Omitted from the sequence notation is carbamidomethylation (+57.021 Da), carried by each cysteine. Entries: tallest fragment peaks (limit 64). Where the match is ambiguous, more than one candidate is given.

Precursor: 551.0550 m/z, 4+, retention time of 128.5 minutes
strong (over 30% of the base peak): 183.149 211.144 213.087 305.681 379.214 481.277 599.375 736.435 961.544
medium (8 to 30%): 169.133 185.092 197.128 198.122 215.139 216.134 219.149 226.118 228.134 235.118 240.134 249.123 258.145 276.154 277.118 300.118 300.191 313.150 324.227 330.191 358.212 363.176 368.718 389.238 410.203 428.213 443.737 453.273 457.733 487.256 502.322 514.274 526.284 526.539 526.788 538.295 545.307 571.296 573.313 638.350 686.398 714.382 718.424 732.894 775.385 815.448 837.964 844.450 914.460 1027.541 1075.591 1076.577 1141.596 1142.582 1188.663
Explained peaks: 276.154 is y2 +EK; 389.238 is y3 +I; 502.322 is y4 +L; 599.375 is y5 +P; 300.191 is y5^2+; 736.435 is y6 +H; 368.718 is y6^2+; 961.544 is y8 +PQ; 481.277 is y8^2+; 1075.591 is y9 +N; 538.295 is y9^2+; 1188.663 is y10 +I; 732.894 is y12^2+ +FE; 837.964 is y14^2+ +PI; 526.284 is y18^4+; 197.128 is b2 +VP; 258.145 is y2-18; 718.424 is y6-18; 169.133 is a2; 300.118 is int. PDS; 324.227 is int. PLI; 358.212 is int. PIF; 363.176 is int. PQH; 428.213 is int. PDSK; 453.273 is int. PLIE; 487.256 is int. PIFE; 573.313 is int. PQHPL; 638.350 is int. PDSKPI; 686.398 is int. PQHPLI; 714.382 is int. PIFEIN; 526.539 is y18^4+ iso1; 526.788 is y18^4+ iso2
Best hit: VPDSKPIFEINPQHPLIEK
Est. probability: 99%
Also possible: -
Error: +0.8 ppm
Matched intensity: 53%
Backbone bonds with an ion: 12 of 18
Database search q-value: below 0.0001
Protein's organism: Pseudomonas aeruginosa
Neutral mass: 2200.191 Da

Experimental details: This one is from Pseudomonas aeruginosa PAO1. Sample details: material: cells; medium: M9 minimal medium; time: 16 h (mid-log phase). Protease for the digest: trypsin. MS/MS acquired on Q Exactive.